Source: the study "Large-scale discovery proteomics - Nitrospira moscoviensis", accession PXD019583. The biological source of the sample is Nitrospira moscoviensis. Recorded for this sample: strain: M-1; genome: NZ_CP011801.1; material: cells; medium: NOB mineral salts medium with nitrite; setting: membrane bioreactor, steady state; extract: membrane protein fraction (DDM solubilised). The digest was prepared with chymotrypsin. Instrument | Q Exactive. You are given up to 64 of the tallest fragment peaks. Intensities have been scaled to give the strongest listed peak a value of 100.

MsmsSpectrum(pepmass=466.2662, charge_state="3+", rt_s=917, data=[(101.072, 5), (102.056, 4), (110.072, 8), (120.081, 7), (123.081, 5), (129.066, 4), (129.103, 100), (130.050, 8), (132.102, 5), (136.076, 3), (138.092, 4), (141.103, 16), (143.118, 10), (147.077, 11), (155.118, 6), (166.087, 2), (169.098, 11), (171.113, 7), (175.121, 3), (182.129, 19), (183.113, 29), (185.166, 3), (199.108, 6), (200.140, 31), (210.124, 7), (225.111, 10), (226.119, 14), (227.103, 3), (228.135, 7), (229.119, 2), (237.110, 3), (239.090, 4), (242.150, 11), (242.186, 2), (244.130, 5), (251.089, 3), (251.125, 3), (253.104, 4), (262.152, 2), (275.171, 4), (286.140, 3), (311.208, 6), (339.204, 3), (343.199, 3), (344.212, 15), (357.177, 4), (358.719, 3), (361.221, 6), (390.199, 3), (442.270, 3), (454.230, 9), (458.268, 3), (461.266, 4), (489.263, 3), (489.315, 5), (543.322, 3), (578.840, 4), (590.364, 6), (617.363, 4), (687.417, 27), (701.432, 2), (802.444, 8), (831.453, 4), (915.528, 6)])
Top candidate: QVPAGIDVKVDKQ (secure)
Mass error: +3.3 ppm
Intensity explained: 19%
Bond coverage: 8 of 12
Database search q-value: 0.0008
Source protein: Large ribosomal subunit protein uL6 (rplF, A0A0K2G9V7)
Position in protein: 116-128
Precursor neutral mass: 1395.777 Da
Cleavage: one end was not made by the enzyme
Ions assigned: 101.072 a1; 129.066 y1-18; 130.050 y1-17; 138.092 y2^2; 147.077 y1; 200.140 a2; 210.124 b2-18; 228.135 b2; 275.171 y2; 358.719 y6^2; 390.199 y3; 489.263 y4; 617.363 y5; 831.453 y7